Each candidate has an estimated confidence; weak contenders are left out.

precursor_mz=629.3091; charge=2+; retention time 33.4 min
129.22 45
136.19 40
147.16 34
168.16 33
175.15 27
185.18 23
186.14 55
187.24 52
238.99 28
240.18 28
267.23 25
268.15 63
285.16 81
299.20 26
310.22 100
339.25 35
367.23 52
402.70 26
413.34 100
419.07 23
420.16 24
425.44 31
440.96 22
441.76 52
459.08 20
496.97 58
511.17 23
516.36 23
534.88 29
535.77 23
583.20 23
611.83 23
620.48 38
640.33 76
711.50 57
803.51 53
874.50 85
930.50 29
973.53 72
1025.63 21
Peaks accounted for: y1-H2O 129.22; immonium Y 136.19; y1 147.16; b2-H2O 168.16; b2 186.14; b3-H2O 267.23; b3-NH3 268.15; b3 285.16; y2 310.22; b4-NH3 367.23; y3 425.44; y5 583.20; precursor-H2O++ 620.48; y6 640.33; y7 803.51; y8 874.50; b10-H2O 930.50; y9 973.53
Match: QGVVAYGSADYK, 99%
Mods: none
Calculated mass: 1256.6037 Da
Precursor error: -0.1 ppm
Intensity explained: 56%
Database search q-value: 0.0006
Species: Fusarium oxysporum
Order not shown by the fragments: Q1-G2, S8-A9

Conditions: The specimen is from Fusarium oxysporum f. sp. lycopersici 4287. The study looks for fungal effectors (Early Root Compatibility effectors) that Fusarium oxysporum secretes during early growth on host and non-host plant roots. Secreted proteins were profiled by LC-MS/MS from apoplastic fluid of infected tomato roots or from fungal culture filtrate. Only one run, likely a culture filtrate sample, is included here. Apoplastic fluid or culture filtrate concentrated on 3 kDa cutoff Amicon columns, separated by SDS-PAGE, gel pieces excised and in-gel trypsin digested; LC-MS/MS on LTQ Orbitrap Elite. Sample details: strain: 4287; extract: secreted proteins, 3 kDa cutoff concentrate, in-gel trypsin digest. Cleaved with trypsin. Analysis was carried out on LTQ Orbitrap Elite. The fragment scans are low resolution (about ±0.5 m/z).